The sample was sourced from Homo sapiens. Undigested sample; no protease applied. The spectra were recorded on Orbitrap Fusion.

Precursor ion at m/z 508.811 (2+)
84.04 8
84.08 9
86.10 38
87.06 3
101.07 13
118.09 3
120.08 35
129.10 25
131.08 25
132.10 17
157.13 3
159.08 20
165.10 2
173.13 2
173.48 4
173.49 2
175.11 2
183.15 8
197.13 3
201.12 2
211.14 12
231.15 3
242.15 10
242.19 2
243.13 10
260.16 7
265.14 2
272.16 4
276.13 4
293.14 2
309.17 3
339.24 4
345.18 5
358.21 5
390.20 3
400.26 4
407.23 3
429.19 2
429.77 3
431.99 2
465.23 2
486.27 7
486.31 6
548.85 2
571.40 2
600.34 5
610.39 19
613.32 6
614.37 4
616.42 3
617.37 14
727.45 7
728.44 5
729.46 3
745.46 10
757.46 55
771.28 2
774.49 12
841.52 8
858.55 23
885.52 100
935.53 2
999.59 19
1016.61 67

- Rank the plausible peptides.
  SALKPLFQL
Confidence in the match: very strong

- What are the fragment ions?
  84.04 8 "n/a"
84.08 9 "imm. K-NH3"
86.10 38 "imm. L/I"
87.06 3 "n/a"
101.07 13 "imm. Q"
118.09 3 "n/a"
120.08 35 "imm. F"
129.10 25 "n/a"
131.08 25 "a2"
132.10 17 "y1"
157.13 3 "n/a"
159.08 20 "b2"
165.10 2 "n/a"
173.13 2 "n/a"
173.48 4 "n/a"
173.49 2 "n/a"
175.11 2 "n/a"
183.15 8 "int PL-CO"
197.13 3 "n/a"
201.12 2 "n/a"
211.14 12 "int PL"
231.15 3 "n/a"
242.15 10 "y2-H2O"
242.19 2 "int LK"
243.13 10 "y2-NH3"
260.16 7 "y2"
265.14 2 "n/a"
272.16 4 "b3"
276.13 4 "int FQ"
293.14 2 "n/a"
309.17 3 "n/a"
339.24 4 "int LKP"
345.18 5 "n/a"
358.21 5 "int PLF"
390.20 3 "y3-NH3"
400.26 4 "b4"
407.23 3 "y3"
429.19 2 "n/a"
429.77 3 "y7++"
431.99 2 "n/a"
465.23 2 "n/a"
486.27 7 "int PLFQ"
486.31 6 "int KPLF"
548.85 2 "n/a"
571.40 2 "n/a"
600.34 5 "y5-NH3"
610.39 19 "b6"
613.32 6 "n/a"
614.37 4 "n/a"
616.42 3 "n/a"
617.37 14 "y5"
727.45 7 "n/a"
728.44 5 "y6-NH3"
729.46 3 "a7"
745.46 10 "y6"
757.46 55 "b7"
771.28 2 "n/a"
774.49 12 "n/a"
841.52 8 "y7-NH3"
858.55 23 "y7"
885.52 100 "b8"
935.53 2 "n/a"
999.59 19 "n/a"
1016.61 67 "p"